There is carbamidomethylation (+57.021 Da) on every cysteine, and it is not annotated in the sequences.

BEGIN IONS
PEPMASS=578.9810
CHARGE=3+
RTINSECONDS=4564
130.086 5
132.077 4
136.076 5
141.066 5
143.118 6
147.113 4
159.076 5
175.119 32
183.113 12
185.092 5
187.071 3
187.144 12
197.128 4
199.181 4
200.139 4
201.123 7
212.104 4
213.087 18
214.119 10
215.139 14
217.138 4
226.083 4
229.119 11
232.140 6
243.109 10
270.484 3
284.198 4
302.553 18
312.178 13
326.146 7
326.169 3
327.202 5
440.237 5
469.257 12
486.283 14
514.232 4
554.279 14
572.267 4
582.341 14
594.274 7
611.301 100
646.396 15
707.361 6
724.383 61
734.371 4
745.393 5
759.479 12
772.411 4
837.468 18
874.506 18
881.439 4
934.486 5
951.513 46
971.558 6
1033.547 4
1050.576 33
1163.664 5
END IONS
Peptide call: LDNQTLVNLLGNQHR [firm, 99%]
Modifications: none; Formula: C73H123N25O24; Error: +2.2 ppm; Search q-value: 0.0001; Protein match: protein-disulfide reductase (KK1_019387, A0A151TCK6); Location: 143-157; Neutral mass: 1733.921 Da; Order taken from the database: L1-D2, N3-T5
Explained peaks:
- 175.119: y_1
- 187.144: int(TL-CO)
- 197.128: int(TL-H2O)
- 201.123: a_2
- 214.119: int(VN)
- 215.139: int(TL)
- 229.119: b_2
- 243.109: int(NQ)
- 284.198: int(LLG)
- 312.178: y_2
- 327.202: int(LVN)
- 440.237: y_3
- 554.279: y_4
- 572.267: b_5
- 582.341: y_10 2+
- 594.274: y_5-NH3
- 611.301: y_5
- 707.361: y_6-NH3
- 724.383: y_6
- 745.393: y_13-NH3 2+
- 837.468: y_7
- 881.439: b_8-NH3
- 934.486: y_8-NH3
- 951.513: y_8
- 1033.547: y_9-NH3
- 1050.576: y_9
- 1163.664: y_10
Probably co-isolated: GEPDIGMLVVK, charge 2, m/z 579.31; its peaks: y_1 147.113, b_2 187.071, y_6 646.396, y_7 759.479, y_8 874.506, y_9 971.558

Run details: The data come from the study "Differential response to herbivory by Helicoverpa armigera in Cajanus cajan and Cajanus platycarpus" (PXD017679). The sample material stems from Cajanus cajan. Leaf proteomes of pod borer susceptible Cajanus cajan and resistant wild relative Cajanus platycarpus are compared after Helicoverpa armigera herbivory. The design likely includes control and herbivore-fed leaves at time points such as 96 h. Conditions of this sample: material: leaf. Enzyme: trypsin. Run on Q Exactive HF.